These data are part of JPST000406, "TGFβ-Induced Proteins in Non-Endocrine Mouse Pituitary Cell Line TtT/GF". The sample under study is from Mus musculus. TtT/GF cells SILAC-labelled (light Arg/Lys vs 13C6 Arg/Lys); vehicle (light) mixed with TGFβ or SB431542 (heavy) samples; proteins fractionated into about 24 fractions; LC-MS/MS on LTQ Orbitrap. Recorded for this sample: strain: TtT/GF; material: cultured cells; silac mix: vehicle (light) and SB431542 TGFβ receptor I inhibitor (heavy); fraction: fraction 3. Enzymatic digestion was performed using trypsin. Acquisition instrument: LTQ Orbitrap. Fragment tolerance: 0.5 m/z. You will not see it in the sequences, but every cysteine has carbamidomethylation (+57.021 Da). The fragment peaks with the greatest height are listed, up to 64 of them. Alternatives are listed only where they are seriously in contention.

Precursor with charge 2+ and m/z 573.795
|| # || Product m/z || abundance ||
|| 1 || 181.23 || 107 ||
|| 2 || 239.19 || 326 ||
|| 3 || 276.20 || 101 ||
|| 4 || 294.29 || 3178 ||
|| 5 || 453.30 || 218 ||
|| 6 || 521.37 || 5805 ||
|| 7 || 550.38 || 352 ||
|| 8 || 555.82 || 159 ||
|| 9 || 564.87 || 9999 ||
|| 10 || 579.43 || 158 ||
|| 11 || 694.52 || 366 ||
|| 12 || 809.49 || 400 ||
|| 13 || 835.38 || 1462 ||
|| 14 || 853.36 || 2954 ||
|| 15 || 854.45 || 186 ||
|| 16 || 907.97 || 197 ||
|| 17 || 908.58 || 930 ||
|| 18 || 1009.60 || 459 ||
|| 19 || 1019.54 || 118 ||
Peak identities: y1 +R(+6) (181.23), y2 +I (294.29), y5 +GLD (579.43), y6 +D (694.52), y7 +D (809.49), y8 +V (908.58), y9 +T (1009.60), b2 +HT (239.19), b4 +VD (453.30), b8 (853.36), b5-H2O (550.38), b8-H2O (835.38), prec-H2O(2+) (564.87), b8 13C (854.45)
Candidate: HTVDDGLDIR(+6) (prob. 0.99)
Mods: a heavy SILAC label on R10
Molecular formula: C41[13C]6H77N15O18
Monoisotopic mass: 1145.5772 Da
Matched intensity: 77%
Cleavages seen: 7 of 9
Organism: Mus musculus
Measured neutral mass: 1145.575 Da
Residues the ladder does not order: G6-D8